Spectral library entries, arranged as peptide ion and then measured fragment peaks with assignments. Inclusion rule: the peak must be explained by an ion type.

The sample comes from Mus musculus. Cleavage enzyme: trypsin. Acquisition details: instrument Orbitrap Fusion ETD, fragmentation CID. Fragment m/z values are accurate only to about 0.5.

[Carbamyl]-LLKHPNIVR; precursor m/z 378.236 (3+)
    299.90/1000 [y5(2+)]
    368.35/85 [y6(2+)]
    387.28/53 [y3]
    432.33/99 [y7(2+)]
    488.80/168 [y8(2+)]
    501.35/51 [y4]
    517.35/200 [b4-H2O]
    535.38/84 [b4]
    536.38/31 [b4+i]
    598.37/31 [y5]
    735.47/16 [y6]
Conf.: fairly high, 90%